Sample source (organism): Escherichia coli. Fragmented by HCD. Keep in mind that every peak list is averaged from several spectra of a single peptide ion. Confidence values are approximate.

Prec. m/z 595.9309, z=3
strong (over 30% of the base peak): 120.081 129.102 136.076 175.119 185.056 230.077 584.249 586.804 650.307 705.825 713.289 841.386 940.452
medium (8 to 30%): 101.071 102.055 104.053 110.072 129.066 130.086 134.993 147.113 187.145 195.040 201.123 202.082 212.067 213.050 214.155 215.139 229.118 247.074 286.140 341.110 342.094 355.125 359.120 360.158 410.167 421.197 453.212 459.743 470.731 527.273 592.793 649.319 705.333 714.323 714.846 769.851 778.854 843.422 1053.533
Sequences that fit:
- DNEQDMIVKEMYDR (confidence 0.99)
Modifications: none
Theoretical neutral mass: 1784.7709 Da
Backbone bonds with an ion: 11 of 13
From protein: LPS-assembly lipoprotein LptE (lptE, P0ADC1)
Residues: 137-150
Order taken from the database: D1-N2, Y12-D13
Fragment assignments:
101.071: Q immonium
102.055: E immonium
104.053: M immonium
136.076: Y immonium
175.119: y1
202.082: a2
212.067: b2-H2O
213.050: b2-NH3
230.077: b2
247.074: DM internal
341.110: b3-H2O
342.094: b3-NH3
359.120: b3
360.158: DMI internal
421.197: y6^2
453.212: y3
470.731: y7^2
527.273: y8^2
584.249: y4
592.793: y9^2
650.307: y10^2
705.333: y11-H2O^2
705.825: y11-NH3^2
713.289: y5
769.851: y12-H2O^2
778.854: y12^2
841.386: y6
940.452: y7
1053.533: y8